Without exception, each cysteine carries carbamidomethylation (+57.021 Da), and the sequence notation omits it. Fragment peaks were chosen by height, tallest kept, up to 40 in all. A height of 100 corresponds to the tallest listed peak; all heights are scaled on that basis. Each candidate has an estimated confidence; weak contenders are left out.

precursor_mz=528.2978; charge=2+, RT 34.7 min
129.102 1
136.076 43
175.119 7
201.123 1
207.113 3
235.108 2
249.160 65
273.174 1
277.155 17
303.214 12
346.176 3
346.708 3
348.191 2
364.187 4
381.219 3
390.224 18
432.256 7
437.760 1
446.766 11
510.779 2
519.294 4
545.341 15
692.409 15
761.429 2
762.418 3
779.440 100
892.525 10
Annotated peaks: y1 = 175.119; y2 = 303.214; y3 = 432.256; y4 = 545.341; y4^2 = 273.174; y5 = 692.409; y5^2 = 346.708; y6 = 779.440; y6^2 = 390.224; y7 = 892.525; y7^2 = 446.766; b2 = 277.155; b3 = 364.187; y6-18 = 761.429; y6-17 = 762.418; y6-18^2 = 381.219; y7-18^2 = 437.760; b3-18 = 346.176; a2 = 249.160; p-18^2 = 519.294; internal-LS = 201.123; internal-SF-28 = 207.113; internal-SF = 235.108; internal-LSF = 348.191; imm(Y) = 136.076
Interpretation: YLSFLEKR
ID confidence: secure, 99%
Molecular formula: C50H78N12O13
Calculated monoisotopic mass: 1054.5811 Da
Bonds covered: 7 of 7
Measured neutral mass: 1054.581 Da
Order not fixed by the main ion series: none

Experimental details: Sample details: run type: standard. Fragmentation mode: HCD. Sample: chemically synthesised peptides.